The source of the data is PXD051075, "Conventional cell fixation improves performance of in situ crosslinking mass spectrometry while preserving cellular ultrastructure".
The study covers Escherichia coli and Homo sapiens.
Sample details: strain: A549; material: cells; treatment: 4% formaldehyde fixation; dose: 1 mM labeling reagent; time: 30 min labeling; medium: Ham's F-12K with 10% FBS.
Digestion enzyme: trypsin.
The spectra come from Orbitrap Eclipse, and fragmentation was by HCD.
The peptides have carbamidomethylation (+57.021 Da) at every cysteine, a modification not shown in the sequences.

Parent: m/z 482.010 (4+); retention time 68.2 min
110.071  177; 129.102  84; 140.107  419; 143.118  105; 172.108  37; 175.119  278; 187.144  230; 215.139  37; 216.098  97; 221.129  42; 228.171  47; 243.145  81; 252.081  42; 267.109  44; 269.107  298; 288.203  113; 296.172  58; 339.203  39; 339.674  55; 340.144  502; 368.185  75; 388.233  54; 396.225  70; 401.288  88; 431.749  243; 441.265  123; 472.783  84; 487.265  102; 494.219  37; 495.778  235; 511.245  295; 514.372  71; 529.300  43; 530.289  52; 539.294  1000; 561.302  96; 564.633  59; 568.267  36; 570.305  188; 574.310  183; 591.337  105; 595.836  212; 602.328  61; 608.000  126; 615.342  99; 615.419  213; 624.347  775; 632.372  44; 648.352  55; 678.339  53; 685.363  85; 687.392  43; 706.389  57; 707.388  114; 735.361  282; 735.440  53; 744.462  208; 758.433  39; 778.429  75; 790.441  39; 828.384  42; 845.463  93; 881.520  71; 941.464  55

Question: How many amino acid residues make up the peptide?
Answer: Length: 17 residues.

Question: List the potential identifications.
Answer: MHAPGK(prop)GLSQSALPYRR (highly likely)

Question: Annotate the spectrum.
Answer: immonium H 110.07, y1 175.12, int(SQ) 216.10, b2 269.11, y4^2+ 296.17, int(PGK(prop)) 339.20, b6^2+ 339.67, b3 340.14, b7^2+ 368.19, y6^2+ 388.23, int(PGK(prop)G) 396.23, y7^2+ 431.75, y8-NH3^2+ 487.27, b5 494.22, y8^2+ 495.78, y14^3+ 529.30, y9-H2O^2+ 530.29, y9^2+ 539.29, y4-NH3 574.31, y4 591.34, y10^2+ 595.84, y11-H2O^2+ 615.34, y11^2+ 624.35, b6 678.34, y5-NH3 687.39, b7 735.36, y6-NH3 758.43, y7-NH3 845.46

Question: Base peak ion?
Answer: The identity of the m/z 539.294 peak is y9^2+: the last 9 residues (SQSALPYRR), charge 2+.